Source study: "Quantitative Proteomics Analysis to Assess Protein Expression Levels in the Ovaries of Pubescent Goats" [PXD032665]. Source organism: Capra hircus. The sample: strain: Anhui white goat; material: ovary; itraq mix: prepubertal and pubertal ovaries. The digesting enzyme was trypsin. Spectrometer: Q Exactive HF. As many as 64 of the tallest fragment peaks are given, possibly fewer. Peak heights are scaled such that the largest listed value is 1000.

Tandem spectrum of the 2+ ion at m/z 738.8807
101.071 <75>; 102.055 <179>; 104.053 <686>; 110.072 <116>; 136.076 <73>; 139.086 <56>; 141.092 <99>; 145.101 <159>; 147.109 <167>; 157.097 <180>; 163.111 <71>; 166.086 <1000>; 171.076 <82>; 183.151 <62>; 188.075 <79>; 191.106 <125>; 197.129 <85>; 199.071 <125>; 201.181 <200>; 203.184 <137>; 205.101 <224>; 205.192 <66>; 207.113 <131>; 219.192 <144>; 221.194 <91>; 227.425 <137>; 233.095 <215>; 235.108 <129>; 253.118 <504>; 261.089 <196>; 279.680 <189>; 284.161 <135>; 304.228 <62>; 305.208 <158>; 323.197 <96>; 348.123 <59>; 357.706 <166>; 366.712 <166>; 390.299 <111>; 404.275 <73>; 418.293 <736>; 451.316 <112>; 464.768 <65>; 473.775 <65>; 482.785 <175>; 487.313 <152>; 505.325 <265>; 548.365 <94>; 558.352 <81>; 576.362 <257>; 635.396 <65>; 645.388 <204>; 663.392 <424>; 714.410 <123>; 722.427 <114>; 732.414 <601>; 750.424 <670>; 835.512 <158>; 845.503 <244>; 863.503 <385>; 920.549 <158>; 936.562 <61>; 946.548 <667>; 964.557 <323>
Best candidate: (itraq8)-LSASSLTMESF (prob. 99%)
Mods: an iTRAQ 8-plex tag on the N-terminus | Elemental formula: C57[13C]7H105N14[15N]O22S | Calculated mass: 1475.7485 Da | Mass error: -1.1 ppm | Explained intensity: 67% | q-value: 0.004 | Measured neutral mass: 1475.747 Da | Termini: one end was not made by the enzyme
Assignments: 166.086 = y1+ | 418.293 = b1+ | 104.053 = immonium M | 750.424 = b5+ | 946.548 = b7-H2O+ | 732.414 = b5-H2O+ | 253.118 = y2+ | 663.392 = b4+ | 863.503 = b6+ | 964.557 = b7+ | 505.325 = b2+ | 576.362 = b3+ | 845.503 = b6-H2O+ | 205.101 = internal TM-CO | 233.095 = internal TM | 645.388 = b4-H2O+ | 261.089 = internal ME | 102.055 = immonium E | 835.512 = a6+ | 487.313 = b2-H2O+ | 235.108 = y2-H2O+ | 722.427 = a5+ | 390.299 = a1+ | 548.365 = a3+ | 558.352 = b3-H2O+ | 635.396 = a4+ | 936.562 = a7+